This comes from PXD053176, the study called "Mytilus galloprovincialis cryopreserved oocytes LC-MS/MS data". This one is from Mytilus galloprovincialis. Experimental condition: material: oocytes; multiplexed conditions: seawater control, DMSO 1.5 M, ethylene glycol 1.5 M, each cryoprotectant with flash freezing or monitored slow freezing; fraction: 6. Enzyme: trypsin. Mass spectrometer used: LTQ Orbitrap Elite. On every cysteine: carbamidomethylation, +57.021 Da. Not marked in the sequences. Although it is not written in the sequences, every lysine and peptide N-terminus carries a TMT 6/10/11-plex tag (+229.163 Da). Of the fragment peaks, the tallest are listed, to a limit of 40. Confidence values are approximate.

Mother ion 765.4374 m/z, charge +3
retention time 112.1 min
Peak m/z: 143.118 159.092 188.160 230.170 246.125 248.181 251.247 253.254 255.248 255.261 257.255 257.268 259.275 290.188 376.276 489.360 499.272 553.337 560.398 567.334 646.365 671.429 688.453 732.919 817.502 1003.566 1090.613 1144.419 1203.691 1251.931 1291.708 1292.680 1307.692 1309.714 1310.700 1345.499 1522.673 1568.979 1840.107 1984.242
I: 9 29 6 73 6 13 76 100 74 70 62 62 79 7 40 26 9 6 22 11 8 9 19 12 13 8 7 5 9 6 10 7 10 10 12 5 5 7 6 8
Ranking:
1. DKGVSSTASWEQALK (0.99)
PTMs: only the fixed ones; Theoretical neutral mass: 2293.2886 Da; Mass error: +0.8 ppm; Source protein: Pre-mRNA-processing factor 40 (MGAL_10B036282, A0A8B6FH30); Location: 299-313; Organism: Mytilus galloprovincialis; Precursor neutral mass: 2293.290 Da; Order taken from the database: D1-T7
Assignments: 159.092 (immonium W), 230.170 (intact tag), 376.276 (y_1), 489.360 (y_2), 560.398 (y_3), 567.334 (b_7²⁺), 646.365 (b_9²⁺), 671.429 (y_4-NH3), 688.453 (y_4), 817.502 (y_5), 1003.566 (y_6), 1090.613 (y_7), 1291.708 (b_9)